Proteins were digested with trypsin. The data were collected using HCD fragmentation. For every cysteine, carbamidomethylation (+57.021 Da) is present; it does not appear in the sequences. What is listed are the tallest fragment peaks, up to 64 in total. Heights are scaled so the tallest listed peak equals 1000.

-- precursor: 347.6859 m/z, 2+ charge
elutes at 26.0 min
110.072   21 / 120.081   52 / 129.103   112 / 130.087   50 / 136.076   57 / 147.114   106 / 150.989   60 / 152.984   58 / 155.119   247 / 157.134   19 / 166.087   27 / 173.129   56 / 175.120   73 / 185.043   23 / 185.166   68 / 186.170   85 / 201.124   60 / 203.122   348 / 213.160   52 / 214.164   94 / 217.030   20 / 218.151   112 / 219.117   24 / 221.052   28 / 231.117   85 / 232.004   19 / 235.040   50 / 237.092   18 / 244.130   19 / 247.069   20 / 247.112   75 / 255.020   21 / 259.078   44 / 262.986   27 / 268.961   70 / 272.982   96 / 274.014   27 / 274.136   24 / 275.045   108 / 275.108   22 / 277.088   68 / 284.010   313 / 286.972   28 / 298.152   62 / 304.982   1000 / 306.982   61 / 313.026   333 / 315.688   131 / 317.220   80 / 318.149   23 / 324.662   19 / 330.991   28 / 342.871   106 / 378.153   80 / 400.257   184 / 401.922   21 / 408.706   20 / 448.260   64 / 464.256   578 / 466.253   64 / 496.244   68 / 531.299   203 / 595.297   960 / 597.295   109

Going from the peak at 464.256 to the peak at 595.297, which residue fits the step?
Gap: 131.041 | Match: methionine (M) | Residue mass: 131.040

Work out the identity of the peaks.
147.11 → y1 +K
218.15 → y2 +A
317.22 → y3 +V
464.26 → y4 +M[+15.9949]
595.30 → y5 +M
298.15 → y5 2+
231.12 → b2 +VM
378.15 → b3 +M[+15.9949]
129.10 → y1-H2O
130.09 → y1-NH3
201.12 → y2-NH3
400.26 → y4-CH4SO
531.30 → y5-CH4SO
203.12 → a2
315.69 → prec-CH4SO 2+
318.15 → int(M[+15.9949]VA)

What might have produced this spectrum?
VMM[+15.9949]VAK 0.85 or VM[+15.9949]MVAK 0.10
Positional isomers that this scan does not fully resolve.

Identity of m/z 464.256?
The identity of the m/z 464.256 peak is y4: the last 4 residues (MVAK), charge 1+.

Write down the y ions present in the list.
y1, y2, y3, y4 and y5.

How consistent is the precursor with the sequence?
From the calculated m/z, 347.6850, an error of +2.7 ppm follows.